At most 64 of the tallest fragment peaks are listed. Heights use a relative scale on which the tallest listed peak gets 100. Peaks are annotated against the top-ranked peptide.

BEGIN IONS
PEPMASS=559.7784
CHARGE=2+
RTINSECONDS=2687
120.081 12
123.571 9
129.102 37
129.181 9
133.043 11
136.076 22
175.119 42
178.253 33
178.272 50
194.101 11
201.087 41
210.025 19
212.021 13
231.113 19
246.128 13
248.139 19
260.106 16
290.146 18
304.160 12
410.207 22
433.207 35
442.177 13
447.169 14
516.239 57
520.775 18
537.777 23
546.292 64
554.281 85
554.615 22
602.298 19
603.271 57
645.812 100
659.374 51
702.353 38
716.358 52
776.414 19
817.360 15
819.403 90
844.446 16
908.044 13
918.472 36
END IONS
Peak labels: 175.12 -> y1, 304.16 -> y2, 433.21 -> y3, 546.29 -> y4, 659.37 -> y5, 819.40 -> y6, 410.21 -> y6++, 918.47 -> y7, 201.09 -> b2, 442.18 -> b4-H2O, 133.04 -> C(cam) immonium
Putative IDs:
* EAVC[+57.0215]LLEER: 0.99
Modifications: carbamidomethylation on C4; Molecular formula: C46H79N13O17S; Matched intensity: 33%; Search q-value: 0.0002; Taxon: Mus musculus; Measured neutral mass: 1117.542 Da; Residues the ladder does not order: E1-A2

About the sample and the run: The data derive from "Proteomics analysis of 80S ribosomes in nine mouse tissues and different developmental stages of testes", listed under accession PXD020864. Sample species: Mus musculus. Sample details: material: testis; time: 4 weeks postnatal; extract: 80S ribosome (monosome) proteins. Digest: trypsin. Spectra were recorded on Orbitrap Fusion Lumos using HCD fragmentation.